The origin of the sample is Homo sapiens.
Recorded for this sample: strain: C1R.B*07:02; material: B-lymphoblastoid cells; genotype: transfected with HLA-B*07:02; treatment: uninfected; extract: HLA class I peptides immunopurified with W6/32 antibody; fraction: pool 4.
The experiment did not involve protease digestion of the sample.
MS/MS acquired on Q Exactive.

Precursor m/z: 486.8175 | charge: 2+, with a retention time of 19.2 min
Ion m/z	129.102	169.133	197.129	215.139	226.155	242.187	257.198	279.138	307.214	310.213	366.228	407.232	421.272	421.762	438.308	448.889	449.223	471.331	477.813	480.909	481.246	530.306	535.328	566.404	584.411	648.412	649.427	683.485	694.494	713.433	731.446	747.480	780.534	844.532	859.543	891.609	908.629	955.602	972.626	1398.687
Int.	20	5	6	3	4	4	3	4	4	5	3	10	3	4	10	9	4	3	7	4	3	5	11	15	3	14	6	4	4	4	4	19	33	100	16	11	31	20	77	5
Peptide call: KPVIKKM(ox)L
How sure: 99%
Competing matches: none found
Mods: oxidation on M7; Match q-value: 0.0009; From protein: Sentrin-specific protease 6 (SENP6, Q9GZR1); Location: 821-828; Precursor neutral mass: 971.620 Da; Stretches of unproven order: none
Fragment assignments:
m/z 169.133: internal-PV-CO
m/z 197.129: internal-PV
m/z 215.139: y(2)-CH4SO
m/z 226.155: b(2)
m/z 242.187: internal-IK
m/z 257.198: internal-KK
m/z 279.138: y(2)
m/z 307.214: b(3)-H2O
m/z 310.213: internal-PVI
m/z 407.232: y(3)
m/z 421.272: b(7)(2+)
m/z 438.308: b(4)
m/z 471.331: y(4)-CH4SO
m/z 477.813: p-H2O(2+)
m/z 535.328: y(4)
m/z 566.404: b(5)
m/z 584.411: y(5)-CH4SO
m/z 648.412: y(5)
m/z 683.485: y(6)-CH4SO
m/z 694.494: b(6)
m/z 747.480: y(6)
m/z 780.534: y(7)-CH4SO
m/z 844.532: y(7)
m/z 972.626: p